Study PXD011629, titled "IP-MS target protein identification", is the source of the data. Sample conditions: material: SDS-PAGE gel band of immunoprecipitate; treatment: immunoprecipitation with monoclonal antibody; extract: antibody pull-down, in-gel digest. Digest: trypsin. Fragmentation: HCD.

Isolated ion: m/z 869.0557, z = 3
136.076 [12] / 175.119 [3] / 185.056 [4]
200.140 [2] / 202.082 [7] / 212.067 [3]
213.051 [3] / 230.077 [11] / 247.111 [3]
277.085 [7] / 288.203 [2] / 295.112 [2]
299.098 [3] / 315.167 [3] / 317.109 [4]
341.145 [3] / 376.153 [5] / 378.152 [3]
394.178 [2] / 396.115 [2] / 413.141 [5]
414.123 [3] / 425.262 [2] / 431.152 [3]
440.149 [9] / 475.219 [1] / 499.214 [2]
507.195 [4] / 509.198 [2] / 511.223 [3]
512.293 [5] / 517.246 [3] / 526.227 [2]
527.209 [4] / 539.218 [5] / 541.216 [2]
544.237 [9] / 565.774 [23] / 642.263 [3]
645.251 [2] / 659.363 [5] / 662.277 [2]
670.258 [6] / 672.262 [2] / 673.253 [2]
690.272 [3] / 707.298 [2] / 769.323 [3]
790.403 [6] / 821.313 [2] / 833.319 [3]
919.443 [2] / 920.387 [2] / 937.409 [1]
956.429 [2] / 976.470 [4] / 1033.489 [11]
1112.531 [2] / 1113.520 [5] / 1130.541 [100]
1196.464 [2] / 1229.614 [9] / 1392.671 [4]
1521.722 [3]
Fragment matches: y1 +R at 175.119 | y2 +L at 288.203 | y3 +H at 425.262 | y4 +S at 512.293 | y5 +F at 659.363 | y6 +M at 790.403 | y7 +E at 919.443 | y8 +G at 976.470 | y9 +G at 1033.489 | y9 2+ at 517.246 | y10 +P at 1130.541 | y10 2+ at 565.774 | y11 +V at 1229.614 | y12 +Y at 1392.671 | y13 +E at 1521.722 | b2 +DN at 230.077 | b3 +S at 317.109 | b4 +N at 431.152 | b5 +L at 544.237 | b6 +Y at 707.298 | b8 +MV at 937.409 | y10-H2O at 1112.531 | y10-NH3 at 1113.520 | b2-H2O at 212.067 | b2-NH3 at 213.051 | b3-H2O at 299.098 | b4-H2O at 413.141 | b4-NH3 at 414.123 | b5-H2O at 526.227 | b5-NH3 at 527.209 | b6-NH3 at 690.272 | b7-NH3 at 821.313 | b8-NH3 at 920.387 | b10-NH3 at 1196.464 | a2 at 202.082 | VM[Oxidation] internal at 247.111 | M[Oxidation]E internal at 277.085 | YM internal at 295.112 | SNL internal at 315.167 | PGGE internal at 341.145 | VM[Oxidation]E internal at 376.153 | MVM[Oxidation] internal at 378.152 | YMV internal at 394.178 | M[Oxidation]EY internal at 440.149 | MVM[Oxidation]E internal at 507.195 | VM[Oxidation]EY internal at 539.218 | YMVM[Oxidation] internal at 541.216 | imm. Y at 136.076
Proposed peptide: DNSNLYMVM[Oxidation]EYVPGGEMFSHLR, probability 0.98
Modifications: oxidation on M9
Theoretical neutral mass: 2604.1447 Da
Intensity explained: 89%
Cleavages seen: 19 of 21
Measured neutral mass: 2604.145 Da
Residues whose order the peaks leave open: D1-N2, M7-V8